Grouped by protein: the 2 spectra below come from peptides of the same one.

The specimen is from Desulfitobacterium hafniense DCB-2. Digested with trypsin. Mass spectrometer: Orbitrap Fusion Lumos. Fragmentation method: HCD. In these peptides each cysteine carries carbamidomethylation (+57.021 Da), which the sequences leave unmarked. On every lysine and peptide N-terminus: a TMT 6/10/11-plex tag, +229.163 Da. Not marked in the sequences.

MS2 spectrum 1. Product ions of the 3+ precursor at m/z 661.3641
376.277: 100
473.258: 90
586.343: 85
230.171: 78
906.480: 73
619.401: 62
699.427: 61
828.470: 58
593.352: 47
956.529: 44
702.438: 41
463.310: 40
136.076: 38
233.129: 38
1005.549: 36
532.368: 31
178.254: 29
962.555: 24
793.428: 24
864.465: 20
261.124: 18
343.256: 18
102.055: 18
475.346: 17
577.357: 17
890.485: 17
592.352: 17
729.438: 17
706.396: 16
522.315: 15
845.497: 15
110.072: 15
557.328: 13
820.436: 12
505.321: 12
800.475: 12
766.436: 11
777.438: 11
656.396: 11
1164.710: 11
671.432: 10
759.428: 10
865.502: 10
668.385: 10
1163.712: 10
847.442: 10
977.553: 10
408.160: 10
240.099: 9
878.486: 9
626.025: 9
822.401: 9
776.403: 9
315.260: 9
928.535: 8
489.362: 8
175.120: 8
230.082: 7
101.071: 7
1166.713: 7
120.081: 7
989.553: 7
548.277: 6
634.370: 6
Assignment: GADLLEQPYM[Oxidation]SGVK 99%
Fragment matches:
ion	m/z
Imm-Q	101.071
Imm-E	102.055
Imm-Y	136.076
tag ion	230.171
y1	376.277
internal PYM[Oxidation]	408.160
b3	473.258
y2	475.346
y3	532.368
b4	586.343
y4	619.401
a5	671.432
b5	699.427
y5-CH4SO	702.438
y5	766.436
a6	800.475
b6	828.470
y6-CH4SO	865.502
a7	928.535
b7	956.529
y7-CH4SO	962.555

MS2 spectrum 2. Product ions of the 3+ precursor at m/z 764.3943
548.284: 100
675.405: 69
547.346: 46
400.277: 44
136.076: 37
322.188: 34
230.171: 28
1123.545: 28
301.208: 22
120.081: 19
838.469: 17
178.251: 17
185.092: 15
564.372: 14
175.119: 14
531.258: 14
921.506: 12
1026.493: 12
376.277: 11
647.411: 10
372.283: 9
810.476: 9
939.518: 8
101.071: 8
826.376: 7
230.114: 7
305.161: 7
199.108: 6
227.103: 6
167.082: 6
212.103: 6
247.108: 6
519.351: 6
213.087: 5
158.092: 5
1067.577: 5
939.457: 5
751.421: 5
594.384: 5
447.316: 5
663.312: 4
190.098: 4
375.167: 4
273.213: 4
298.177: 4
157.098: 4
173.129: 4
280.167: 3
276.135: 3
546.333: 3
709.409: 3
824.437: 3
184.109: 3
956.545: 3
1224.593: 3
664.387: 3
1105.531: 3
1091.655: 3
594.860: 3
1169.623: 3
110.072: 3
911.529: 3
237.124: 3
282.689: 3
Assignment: AVFQYTQTPSIYDPEFR 99%
Fragment matches:
ion	m/z
Imm-Q	101.071
Imm-F	120.081
Imm-Y	136.076
internal PS-CO	157.098
y1-NH3	158.092
internal PS-H2O	167.082
y1	175.119
internal PS	185.092
internal TP	199.108
internal TQ-H2O	212.103
internal DP	213.087
internal PE	227.103
internal TQ	230.114
tag ion	230.171
a1	273.213
internal FQ	276.135
internal PSI-H2O	280.167
internal PSI	298.177
b1	301.208
y2-NH3	305.161
y2	322.188
a2	372.283
b2	400.277
a3	519.351
y4-NH3	531.258
b3	547.346
y4	548.284
a4	647.411
y5	663.312
b4	675.405
a5	810.476
y6	826.376
b5	838.469
b6-H2O	921.506
y7	939.457
b6	939.518
y8	1026.493
b7	1067.577
y9-H2O	1105.531
y9	1123.545
y10	1224.593

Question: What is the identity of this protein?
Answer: Superfamily I DNA/RNA helicase (Dhaf_0634, B8FV53).